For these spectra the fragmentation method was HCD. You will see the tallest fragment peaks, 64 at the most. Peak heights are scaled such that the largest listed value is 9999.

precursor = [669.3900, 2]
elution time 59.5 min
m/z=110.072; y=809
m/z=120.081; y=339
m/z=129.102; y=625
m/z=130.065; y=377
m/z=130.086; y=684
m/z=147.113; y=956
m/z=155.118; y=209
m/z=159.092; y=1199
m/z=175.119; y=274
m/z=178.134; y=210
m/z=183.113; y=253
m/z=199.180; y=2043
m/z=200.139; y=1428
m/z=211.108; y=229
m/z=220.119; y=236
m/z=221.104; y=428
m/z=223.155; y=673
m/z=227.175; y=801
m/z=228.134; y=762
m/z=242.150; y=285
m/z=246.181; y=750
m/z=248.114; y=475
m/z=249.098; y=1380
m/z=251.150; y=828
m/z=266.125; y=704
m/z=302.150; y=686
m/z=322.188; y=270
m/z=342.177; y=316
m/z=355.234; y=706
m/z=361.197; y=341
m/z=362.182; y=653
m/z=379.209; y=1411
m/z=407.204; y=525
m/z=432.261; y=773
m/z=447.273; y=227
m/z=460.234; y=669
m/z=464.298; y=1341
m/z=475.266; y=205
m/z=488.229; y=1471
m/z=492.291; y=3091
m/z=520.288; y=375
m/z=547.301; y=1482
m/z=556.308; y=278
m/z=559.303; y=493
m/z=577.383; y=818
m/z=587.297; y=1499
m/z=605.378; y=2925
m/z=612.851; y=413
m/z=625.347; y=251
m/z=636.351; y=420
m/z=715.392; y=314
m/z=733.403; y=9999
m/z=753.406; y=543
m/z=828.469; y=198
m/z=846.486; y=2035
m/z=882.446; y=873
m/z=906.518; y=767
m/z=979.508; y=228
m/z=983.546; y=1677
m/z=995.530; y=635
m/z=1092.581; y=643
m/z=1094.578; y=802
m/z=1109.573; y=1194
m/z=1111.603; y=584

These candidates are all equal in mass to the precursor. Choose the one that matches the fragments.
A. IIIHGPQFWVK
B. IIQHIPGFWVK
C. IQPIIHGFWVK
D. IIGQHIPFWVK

B, which is IIQHIPGFWVK.

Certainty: 99%
Peak annotations:
y6 733.40
b4 492.29
b5 605.38
a2 199.18
y7 846.49
y8 983.55
int. PGFWV 587.30
int. PGFW 488.23
int. IQH 379.21
a4 464.30
immonium W 159.09
y1 147.11
int. HI 251.15
a5 577.38
immonium H 110.07
y9-NH3 1094.58
b2 227.18
y3 432.26
b8 906.52
y2 246.18
b3 355.23
int. QH 266.13
int. PGF 302.15
y1-NH3 130.09
int. HI-CO 223.16
y1-H2O 129.10
y9 1111.60
y5 636.35
y10²⁺ 612.85
immonium F 120.08
int. IQ 242.15
y9²⁺ 556.31
b4-NH3 475.27